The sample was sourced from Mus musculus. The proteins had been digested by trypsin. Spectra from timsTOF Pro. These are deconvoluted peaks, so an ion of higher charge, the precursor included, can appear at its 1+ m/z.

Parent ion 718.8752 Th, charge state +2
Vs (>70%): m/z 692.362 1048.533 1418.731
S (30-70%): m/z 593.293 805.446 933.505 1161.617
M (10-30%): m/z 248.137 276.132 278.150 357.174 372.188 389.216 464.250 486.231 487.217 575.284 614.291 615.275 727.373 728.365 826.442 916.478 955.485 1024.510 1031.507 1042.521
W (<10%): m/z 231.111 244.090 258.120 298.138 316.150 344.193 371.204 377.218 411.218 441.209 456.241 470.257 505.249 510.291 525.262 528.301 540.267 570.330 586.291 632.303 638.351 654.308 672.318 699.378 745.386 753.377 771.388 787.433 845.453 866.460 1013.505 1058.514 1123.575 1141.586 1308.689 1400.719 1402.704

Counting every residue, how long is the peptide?
12 residues.

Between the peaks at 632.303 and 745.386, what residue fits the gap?
With a residue mass of 113.084, leucine or isoleucine (L/I) matches the gap of 113.083.

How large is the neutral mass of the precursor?
From (m/z − 1.00728) × 2 we get 1435.736 Da.

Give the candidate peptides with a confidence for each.
QFIDQLVESVMK
Confidence: 0.99

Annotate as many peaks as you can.
  244.090 DQ internal
  248.137 a2
  258.120 b2-H2O
  276.132 b2
  278.150 y2
  298.138 VES-H2O internal
  316.150 VES internal
  357.174 IDQ internal
  371.204 b3-H2O
  372.188 b3-NH3
  377.218 y3
  389.216 b3
  456.241 DQLV internal
  464.250 y4
  470.257 IDQL internal
  486.231 b4-H2O
  487.217 b4-NH3
  575.284 y5-H2O
  593.293 y5
  614.291 b5-H2O
  615.275 b5-NH3
  632.303 b5
  692.362 y6
  727.373 b6-H2O
  728.365 b6-NH3
  745.386 b6
  787.433 y7-H2O
  805.446 y7
  826.442 b7-H2O
  916.478 y8-NH3
  933.505 y8
  955.485 b8-H2O
  1031.507 y9-NH3
  1042.521 b9-H2O
  1048.533 y9
  1141.586 b10-H2O
  1161.617 y10
  1308.689 y11

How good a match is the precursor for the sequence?
We calculate m/z 718.8763, so the error is -1.6 ppm.

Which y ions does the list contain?
y2, y3, y4, y5, y6, y7, y8, y9, y10 and y11.

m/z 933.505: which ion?
The signal at m/z 933.505 corresponds to y8, namely the last 8 residues (QLVESVMK), charge 1+.